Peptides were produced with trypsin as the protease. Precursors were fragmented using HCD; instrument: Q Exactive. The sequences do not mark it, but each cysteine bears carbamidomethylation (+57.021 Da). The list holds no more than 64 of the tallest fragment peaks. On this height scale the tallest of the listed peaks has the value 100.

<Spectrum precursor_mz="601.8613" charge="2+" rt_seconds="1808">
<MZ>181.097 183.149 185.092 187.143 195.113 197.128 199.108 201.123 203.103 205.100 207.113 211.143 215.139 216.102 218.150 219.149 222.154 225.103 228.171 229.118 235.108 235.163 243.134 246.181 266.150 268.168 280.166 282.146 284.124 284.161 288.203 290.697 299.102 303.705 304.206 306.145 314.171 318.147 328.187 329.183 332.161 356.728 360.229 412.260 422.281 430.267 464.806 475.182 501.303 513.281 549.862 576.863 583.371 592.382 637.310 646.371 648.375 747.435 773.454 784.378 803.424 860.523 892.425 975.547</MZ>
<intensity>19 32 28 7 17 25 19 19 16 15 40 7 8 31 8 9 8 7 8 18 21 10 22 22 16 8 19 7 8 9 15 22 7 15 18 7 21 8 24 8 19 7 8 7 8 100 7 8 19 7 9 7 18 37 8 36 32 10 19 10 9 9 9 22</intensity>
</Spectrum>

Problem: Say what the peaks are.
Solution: 246.18: y2 | 430.27: y4 | 501.30: y5 | 648.38: y6 | 747.44: y7 | 860.52: y8 | 975.55: y9 | 228.17: b2 | 773.45: b7 | 412.26: y4-H2O | 211.14: b2-NH3 | 266.15: PSV-H2O internal | 284.16: PSV internal | 328.19: VDL internal | 360.23: LVF internal

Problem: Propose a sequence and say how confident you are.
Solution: KVDLVFAPSVK, probability 99%

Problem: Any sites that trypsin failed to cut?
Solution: 1 (after K1).

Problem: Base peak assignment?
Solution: The ion observed at m/z 430.267 is y4. It represents the last 4 residues (PSVK), charge 1+.